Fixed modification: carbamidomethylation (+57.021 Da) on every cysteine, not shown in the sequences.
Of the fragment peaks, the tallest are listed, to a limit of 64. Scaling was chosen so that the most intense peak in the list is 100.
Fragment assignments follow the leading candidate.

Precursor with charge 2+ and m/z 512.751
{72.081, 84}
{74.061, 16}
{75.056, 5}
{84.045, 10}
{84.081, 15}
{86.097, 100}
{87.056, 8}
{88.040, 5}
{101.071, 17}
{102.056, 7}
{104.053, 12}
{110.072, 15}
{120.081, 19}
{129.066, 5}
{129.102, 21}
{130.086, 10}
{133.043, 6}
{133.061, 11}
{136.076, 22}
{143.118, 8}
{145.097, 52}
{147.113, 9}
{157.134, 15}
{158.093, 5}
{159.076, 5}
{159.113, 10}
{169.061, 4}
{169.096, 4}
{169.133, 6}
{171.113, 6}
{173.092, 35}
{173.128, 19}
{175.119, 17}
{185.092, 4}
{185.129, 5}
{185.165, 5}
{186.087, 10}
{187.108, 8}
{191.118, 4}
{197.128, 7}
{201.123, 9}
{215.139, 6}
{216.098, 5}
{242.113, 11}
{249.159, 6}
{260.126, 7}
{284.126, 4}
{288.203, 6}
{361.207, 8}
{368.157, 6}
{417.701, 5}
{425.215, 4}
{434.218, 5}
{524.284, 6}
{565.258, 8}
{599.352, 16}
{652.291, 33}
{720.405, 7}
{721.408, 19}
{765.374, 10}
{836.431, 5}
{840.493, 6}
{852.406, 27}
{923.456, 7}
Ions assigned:
mz,ion
72.081,imm. V
74.061,a1+
86.097,imm. L/I
104.053,imm. M
133.043,imm. C(cam)
145.097,a2+
158.093,y1-NH3+
159.076,internal AS
173.092,b2+
173.128,internal SL-CO
175.119,y1+
201.123,internal SL
242.113,b3-H2O+
260.126,b3+
417.701,y7-H2O++
434.218,y3+
565.258,y4+
652.291,y5+
765.374,y6+
852.406,y7+
Sequence: TASLSMCVR
Confidence: confident
Modified residues: only the fixed ones
Chemical formula: C40H73N13O14S2
Calculated monoisotopic mass: 1023.4841 Da
Explained intensity: 55%
Bonds covered: 6 of 8
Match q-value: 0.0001
Species: Giardia intestinalis
Precursor neutral mass: 1023.487 Da

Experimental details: The specimen is from Giardia lamblia ATCC 50803. Experimental condition: material: trophozoite cells; medium: TYI-S-33; strain: WB-C6; genotype: parental, metronidazole sensitive. The proteins underwent trypsin digestion. The spectra come from Q Exactive Plus, and fragmentation was by HCD.